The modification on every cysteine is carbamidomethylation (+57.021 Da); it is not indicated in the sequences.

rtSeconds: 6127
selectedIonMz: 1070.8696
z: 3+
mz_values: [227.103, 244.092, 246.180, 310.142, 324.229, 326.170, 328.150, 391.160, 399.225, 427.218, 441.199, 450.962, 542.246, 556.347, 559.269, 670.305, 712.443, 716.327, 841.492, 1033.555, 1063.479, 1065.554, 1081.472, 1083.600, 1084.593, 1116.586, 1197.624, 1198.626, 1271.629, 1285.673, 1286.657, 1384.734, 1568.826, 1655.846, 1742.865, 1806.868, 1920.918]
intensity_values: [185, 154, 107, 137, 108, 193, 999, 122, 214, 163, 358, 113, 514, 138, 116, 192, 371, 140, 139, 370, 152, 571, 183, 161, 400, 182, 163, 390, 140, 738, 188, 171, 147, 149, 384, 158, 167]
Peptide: TPEVDQFYTPLLSSTM(+15.99)VSDELERPNVVK, probability 99%
Mods: oxidation on M16
Molecular formula: C141H224N34O49S
Precursor mass error: +2.1 ppm
Bonds covered: 15 of 27
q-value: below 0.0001
Taxon: Streptococcus mutans
Interpreted peaks: y2 = 246.180, y5 = 556.347, y6 = 712.443, y7 = 841.492, y9 = 1083.600, y10 = 1198.626, y11 = 1285.673, y12 = 1384.734, y16 = 1806.868, y19(2+) = 1065.554, y21(2+) = 1197.624, b3 = 328.150, b4 = 427.218, b5 = 542.246, b6 = 670.305, b9 = 1081.472, y14-64 = 1568.826, y15-64 = 1655.846, y19-64(2+) = 1033.555, b3-18 = 310.142, b9-18 = 1063.479, a4 = 399.225, int(PE) = 227.103, int(DQ) = 244.092, int(PLL) = 324.229, int(PEV) = 326.170, int(DQF) = 391.160, int(PEVD) = 441.199, int(PEVDQF) = 716.327

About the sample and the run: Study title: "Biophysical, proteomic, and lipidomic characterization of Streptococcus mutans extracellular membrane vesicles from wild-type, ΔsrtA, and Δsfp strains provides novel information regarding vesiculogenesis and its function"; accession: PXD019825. Origin (species): Streptococcus mutans serotype C. Conditions of this sample: material: cytoplasmic membrane; medium: Terleckyj defined medium; genotype: srtA deletion. Proteins were digested with trypsin. The measurements were made on Q Exactive HF.